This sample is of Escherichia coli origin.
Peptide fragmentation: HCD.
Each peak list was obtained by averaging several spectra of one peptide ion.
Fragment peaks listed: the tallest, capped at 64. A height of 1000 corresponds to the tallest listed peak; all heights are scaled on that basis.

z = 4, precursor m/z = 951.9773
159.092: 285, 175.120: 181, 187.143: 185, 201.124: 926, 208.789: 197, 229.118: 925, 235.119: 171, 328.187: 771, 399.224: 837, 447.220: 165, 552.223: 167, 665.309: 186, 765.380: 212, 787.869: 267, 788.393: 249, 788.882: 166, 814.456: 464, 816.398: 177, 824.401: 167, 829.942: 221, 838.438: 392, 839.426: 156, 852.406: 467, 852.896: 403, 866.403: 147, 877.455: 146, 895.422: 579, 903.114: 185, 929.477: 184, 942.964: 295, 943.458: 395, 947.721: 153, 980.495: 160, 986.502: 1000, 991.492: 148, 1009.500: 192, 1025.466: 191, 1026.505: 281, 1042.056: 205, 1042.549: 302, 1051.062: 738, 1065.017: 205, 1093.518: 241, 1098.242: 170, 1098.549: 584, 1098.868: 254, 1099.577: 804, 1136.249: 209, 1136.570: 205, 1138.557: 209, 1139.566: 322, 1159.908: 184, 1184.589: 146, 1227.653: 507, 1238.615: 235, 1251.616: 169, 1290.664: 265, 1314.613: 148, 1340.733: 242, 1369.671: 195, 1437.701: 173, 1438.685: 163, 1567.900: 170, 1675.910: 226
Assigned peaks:
* 175.120 = y1 +R
* 814.456 = y7
* 929.477 = y8 +D
* 986.502 = y9 +G
* 1099.577 = y10 +I
* 1227.653 = y11 +Q
* 1340.733 = y12 +L
* 1675.910 = y15 +PHT
* 838.438 = y15(2+)
* 1051.062 = y20(2+)
* 980.495 = y27(3+)
* 1098.549 = y30(3+) +GC(+57.02)H
* 1136.249 = y31(3+) +I
* 1159.908 = y32(3+) +A
* 229.118 = b2 +DI
* 328.187 = b3 +V
* 399.224 = b4 +A
* 866.403 = b8
* 1438.685 = b13
* 852.896 = b15(2+) +HE
* 829.942 = y15-NH3(2+)
* 1042.056 = y20-H2O(2+)
* 1042.549 = y20-NH3(2+)
* 201.124 = a2
* 947.721 = precursor-NH3(4+)
* 235.119 = int(PH)
* 159.092 = immonium W
* 1098.868 = y30(3+) 13C
* 1136.570 = y31(3+) 13C
Potential peptides:
- DIVAIGC(+57.02)HGQ(+0.98)TVWHEPTGVAPHTLQIGDNNQIVAR (confidence 90%)
Modifications: carbamidomethylation on C7 and deamidation on Q10
Elemental formula: C165H258N50O52S
Monoisotopic mass: 3803.8802 Da
Cleavages seen: 15 of 34
Taxon: Escherichia coli
Order not fixed by the main ion series: D1-I2, G6-H8, G9-W13, H14-E15, P16-A20, P21-T23, N29-A34